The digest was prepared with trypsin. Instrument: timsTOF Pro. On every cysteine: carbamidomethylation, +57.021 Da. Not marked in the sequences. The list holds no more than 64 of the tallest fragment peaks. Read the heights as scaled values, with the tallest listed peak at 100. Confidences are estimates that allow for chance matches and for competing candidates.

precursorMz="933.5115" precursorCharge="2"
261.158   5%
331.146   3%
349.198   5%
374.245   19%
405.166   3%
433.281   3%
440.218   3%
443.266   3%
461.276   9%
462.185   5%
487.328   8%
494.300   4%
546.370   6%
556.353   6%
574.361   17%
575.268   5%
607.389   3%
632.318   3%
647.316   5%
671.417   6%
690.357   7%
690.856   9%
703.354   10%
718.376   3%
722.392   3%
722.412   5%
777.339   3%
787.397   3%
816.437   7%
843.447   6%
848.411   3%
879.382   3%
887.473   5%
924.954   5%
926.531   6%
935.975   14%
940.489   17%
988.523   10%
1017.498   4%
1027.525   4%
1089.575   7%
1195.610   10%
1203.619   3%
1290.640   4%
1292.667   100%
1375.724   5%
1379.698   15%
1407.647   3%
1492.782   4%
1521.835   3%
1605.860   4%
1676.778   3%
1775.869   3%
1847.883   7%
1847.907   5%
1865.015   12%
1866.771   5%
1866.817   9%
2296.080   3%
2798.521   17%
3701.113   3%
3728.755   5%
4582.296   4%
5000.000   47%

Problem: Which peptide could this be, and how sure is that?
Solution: LFLISPPASPPVGWEQK, probability 0.99

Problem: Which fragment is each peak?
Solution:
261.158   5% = b(2)
331.146   3% = ?
349.198   5% = ?
374.245   19% = b(3)
405.166   3% = ?
433.281   3% = ?
440.218   3% = ?
443.266   3% = ?
461.276   9% = internal-FLIS
462.185   5% = ?
487.328   8% = b(4)
494.300   4% = ?
546.370   6% = a(5)
556.353   6% = b(5)-H2O
574.361   17% = b(5)
575.268   5% = ?
607.389   3% = ?
632.318   3% = ?
647.316   5% = y(5)
671.417   6% = b(6)
690.357   7% = y(13)++
690.856   9% = y(13)++ iso1
703.354   10% = ?
718.376   3% = ?
722.392   3% = ?
722.412   5% = ?
777.339   3% = ?
787.397   3% = ?
816.437   7% = ?
843.447   6% = y(7)
848.411   3% = ?
879.382   3% = ?
887.473   5% = ?
924.954   5% = ?
926.531   6% = b(9)
935.975   14% = ?
940.489   17% = y(8)
988.523   10% = ?
1017.498   4% = ?
1027.525   4% = y(9)
1089.575   7% = ?
1195.610   10% = y(11)
1203.619   3% = ?
1290.640   4% = ?
1292.667   100% = y(12)
1375.724   5% = ?
1379.698   15% = y(13)
1407.647   3% = ?
1492.782   4% = y(14)
1521.835   3% = ?
1605.860   4% = y(15)
1676.778   3% = ?
1775.869   3% = ?
1847.883   7% = ?
1847.907   5% = ?
1865.015   12% = ?
1866.771   5% = ?
1866.817   9% = ?
2296.080   3% = ?
2798.521   17% = ?
3701.113   3% = ?
3728.755   5% = ?
4582.296   4% = ?
5000.000   47% = ?

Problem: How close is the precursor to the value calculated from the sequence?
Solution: The calculated m/z is 933.5116, so the error is -0.1 ppm.

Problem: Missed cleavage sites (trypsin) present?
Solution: It has none.

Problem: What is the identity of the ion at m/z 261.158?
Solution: m/z 261.158 = b(2); the first 2 residues (LF), charge 1+.